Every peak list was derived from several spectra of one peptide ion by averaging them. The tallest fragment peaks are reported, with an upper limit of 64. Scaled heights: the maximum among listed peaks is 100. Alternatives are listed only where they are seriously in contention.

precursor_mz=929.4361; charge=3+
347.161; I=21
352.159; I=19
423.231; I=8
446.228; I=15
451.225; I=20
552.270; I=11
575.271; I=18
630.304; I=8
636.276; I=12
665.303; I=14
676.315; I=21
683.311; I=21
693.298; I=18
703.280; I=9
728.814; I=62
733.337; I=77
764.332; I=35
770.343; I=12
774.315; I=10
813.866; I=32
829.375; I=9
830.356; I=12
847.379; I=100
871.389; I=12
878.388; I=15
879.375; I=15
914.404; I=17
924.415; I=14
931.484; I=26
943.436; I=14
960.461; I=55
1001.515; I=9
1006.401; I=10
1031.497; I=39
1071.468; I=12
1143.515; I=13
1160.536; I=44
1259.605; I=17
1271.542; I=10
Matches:
1) FGFVTMSTAEEANAAVEALNGTEVGDR, probability 0.99
Modified residues: none
Explained intensity: 71%
Cleavages seen: 18 of 26
Assignments:
y3: 347.161
y4: 446.228
y5: 575.271
y6: 676.315
y7: 733.337
y8: 847.379
y9: 960.461
y10: 1031.497
y11: 1160.536
y12: 1259.605
y12^2: 630.304
b3: 352.159
b4: 451.225
b5: 552.270
b6: 683.311
b7: 770.343
b8: 871.389
b10: 1071.468
b12: 1271.542
y8-H2O: 829.375
y8-NH3: 830.356
y9-NH3: 943.436
y11-NH3: 1143.515
y18-NH3^2: 914.404
b6-H2O: 665.303
b9-H2O: 924.415
a4: 423.231

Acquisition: Organism: Zea mays. Fragmentation = CID.